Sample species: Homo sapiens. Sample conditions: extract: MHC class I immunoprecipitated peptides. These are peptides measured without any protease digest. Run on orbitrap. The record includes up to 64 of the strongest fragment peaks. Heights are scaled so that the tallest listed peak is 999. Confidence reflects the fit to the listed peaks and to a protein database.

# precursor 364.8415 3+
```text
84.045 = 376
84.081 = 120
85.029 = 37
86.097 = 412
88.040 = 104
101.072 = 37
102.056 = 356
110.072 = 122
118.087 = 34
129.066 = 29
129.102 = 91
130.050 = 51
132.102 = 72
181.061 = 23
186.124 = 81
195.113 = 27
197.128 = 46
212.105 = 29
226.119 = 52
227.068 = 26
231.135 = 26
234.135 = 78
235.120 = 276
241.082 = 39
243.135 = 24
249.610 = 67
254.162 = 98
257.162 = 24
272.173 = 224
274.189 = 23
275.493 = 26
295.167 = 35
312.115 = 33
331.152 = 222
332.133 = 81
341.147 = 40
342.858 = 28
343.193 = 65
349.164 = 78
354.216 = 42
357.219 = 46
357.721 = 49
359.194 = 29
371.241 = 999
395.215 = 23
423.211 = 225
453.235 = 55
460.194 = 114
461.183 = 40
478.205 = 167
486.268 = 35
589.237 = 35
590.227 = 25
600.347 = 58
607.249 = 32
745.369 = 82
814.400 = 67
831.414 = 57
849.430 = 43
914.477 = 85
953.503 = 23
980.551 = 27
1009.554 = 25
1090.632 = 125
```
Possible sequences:
#1 HPNEEDPRV	almost certain, 99%
PTMs: none | Calculated mass: 1091.4996 Da | Precursor neutral mass: 1091.503 Da | Order taken from the database: H1-P2
Matched peaks: y1 +V (118.087), y2 +R (274.189), y3 +P (371.241), y3^2+ (186.124), y4 +D (486.268), b2 +HP (235.120), b3 +N (349.164), b4 +E (478.205), b5 +E (607.249), y2-NH3 (257.162), y3-NH3 (354.216), b3-H2O (331.152), b3-NH3 (332.133), b4-H2O (460.194), b4-NH3 (461.183), b5-H2O (589.237), b5-NH3 (590.227), internal-PNE (341.147), Imm-E-H2O (84.045), Imm-D (88.040), Imm-E (102.056), Imm-H (110.072)